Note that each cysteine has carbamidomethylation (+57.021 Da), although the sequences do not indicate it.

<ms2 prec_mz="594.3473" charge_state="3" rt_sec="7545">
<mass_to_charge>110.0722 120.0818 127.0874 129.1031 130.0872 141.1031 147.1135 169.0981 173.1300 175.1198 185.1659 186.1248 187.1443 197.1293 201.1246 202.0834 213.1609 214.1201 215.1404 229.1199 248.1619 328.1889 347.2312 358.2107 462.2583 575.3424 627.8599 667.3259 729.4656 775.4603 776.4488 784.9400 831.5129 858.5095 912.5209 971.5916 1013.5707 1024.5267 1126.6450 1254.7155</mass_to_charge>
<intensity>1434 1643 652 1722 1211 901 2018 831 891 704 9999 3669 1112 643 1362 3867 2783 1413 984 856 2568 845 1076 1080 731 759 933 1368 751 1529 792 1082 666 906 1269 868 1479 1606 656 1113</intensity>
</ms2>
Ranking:
1. IVSNLGALTHSILDVTK, probability 0.99
PTMs: none | Elemental formula: C79H137N21O25 | Matched intensity: 71% | Bonds covered: 11 of 16 | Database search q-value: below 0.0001 | Residues the ladder does not order: I1-V2, S3-L5, G6-A7, S11-I12
Assignments: 185.17 (a2) | 202.08 (internal SN) | 213.16 (b2) | 248.16 (y2) | 147.11 (y1) | 129.10 (y1-H2O) | 775.46 (y7) | 1013.57 (y9) | 110.07 (Imm-H) | 201.12 (internal SI) | 912.52 (y8) | 130.09 (y1-NH3) | 1254.72 (y12) | 187.14 (internal LT-CO) | 784.94 (y15²⁺) | 347.23 (y3) | 215.14 (internal LT) | 627.86 (y12²⁺) | 173.13 (internal SI-CO) | 229.12 (internal LD) | 328.19 (internal LDV) | 575.34 (y5) | 462.26 (y4) | 1126.65 (y10) | 197.13 (internal LT-H2O)

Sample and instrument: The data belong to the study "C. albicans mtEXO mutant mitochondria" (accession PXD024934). Sample species: Candida albicans. Experimental condition: material: isolated mitochondria; extract: FASP trypsin digest. Proteolysis: trypsin. Instrument = LTQ Orbitrap Elite; fragmentation = HCD.